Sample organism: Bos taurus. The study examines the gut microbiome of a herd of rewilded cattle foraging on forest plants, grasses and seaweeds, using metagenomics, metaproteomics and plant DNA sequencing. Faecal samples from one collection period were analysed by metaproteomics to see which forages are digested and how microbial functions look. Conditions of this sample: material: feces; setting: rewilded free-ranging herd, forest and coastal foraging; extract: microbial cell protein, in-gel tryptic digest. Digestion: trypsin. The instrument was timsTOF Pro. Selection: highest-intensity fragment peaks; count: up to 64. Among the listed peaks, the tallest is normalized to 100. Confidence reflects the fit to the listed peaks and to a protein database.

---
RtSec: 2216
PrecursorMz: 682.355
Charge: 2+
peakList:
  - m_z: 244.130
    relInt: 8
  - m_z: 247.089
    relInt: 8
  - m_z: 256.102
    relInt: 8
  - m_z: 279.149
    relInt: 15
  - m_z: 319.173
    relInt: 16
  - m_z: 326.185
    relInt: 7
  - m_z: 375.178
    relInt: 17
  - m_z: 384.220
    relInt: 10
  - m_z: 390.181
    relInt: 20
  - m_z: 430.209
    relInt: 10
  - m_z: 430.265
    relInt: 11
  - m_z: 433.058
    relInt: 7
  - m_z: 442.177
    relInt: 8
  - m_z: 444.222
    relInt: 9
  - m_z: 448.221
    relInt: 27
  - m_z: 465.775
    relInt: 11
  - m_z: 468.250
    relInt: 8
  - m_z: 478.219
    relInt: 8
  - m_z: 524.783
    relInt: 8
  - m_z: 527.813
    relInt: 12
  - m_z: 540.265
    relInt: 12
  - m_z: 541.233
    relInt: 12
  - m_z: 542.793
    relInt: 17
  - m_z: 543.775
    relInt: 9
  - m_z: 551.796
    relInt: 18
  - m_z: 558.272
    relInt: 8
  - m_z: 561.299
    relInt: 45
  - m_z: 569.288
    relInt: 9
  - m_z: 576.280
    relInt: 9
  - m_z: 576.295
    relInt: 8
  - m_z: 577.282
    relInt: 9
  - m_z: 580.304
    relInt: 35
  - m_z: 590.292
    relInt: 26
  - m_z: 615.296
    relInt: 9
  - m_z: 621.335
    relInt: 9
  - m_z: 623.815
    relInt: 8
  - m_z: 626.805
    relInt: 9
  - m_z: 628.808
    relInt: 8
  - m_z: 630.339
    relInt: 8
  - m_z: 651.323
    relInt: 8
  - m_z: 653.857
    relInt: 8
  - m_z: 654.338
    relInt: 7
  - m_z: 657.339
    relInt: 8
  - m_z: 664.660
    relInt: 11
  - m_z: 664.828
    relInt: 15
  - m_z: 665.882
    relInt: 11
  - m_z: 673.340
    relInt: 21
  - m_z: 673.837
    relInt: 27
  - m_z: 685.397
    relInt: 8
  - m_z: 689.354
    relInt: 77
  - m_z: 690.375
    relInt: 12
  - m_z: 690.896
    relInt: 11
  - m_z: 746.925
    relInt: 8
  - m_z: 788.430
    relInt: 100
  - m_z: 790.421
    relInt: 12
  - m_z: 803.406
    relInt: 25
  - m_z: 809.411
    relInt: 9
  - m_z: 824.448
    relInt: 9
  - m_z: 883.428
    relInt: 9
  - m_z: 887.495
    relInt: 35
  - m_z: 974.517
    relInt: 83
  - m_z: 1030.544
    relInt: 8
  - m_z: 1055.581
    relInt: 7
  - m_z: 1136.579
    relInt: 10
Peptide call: GFGQSVVQIQ[Deamidated]GSR (prob. 0.99)
PTMs: deamidation on Q10
Elemental formula: C58H94N18O20
Monoisotopic mass: 1362.6892 Da
Intensity explained: 56%
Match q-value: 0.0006
Protein's organism: Bos taurus
Neutral mass: 1362.695 Da
Marked peaks: 319.173 = y3 | 448.221 = y4 | 561.299 = y5 | 689.354 = y6 | 788.430 = y7 | 887.495 = y8 | 974.517 = y9 | 551.796 = y10^2 | 580.304 = y11^2 | 390.181 = b4 | 576.280 = b6 | 803.406 = b8 | 430.209 = y4-H2O | 542.793 = y10-H2O^2 | 558.272 = b6-H2O | 657.339 = b7-H2O | 673.340 = parent-H2O^2 | 673.837 = parent-NH3^2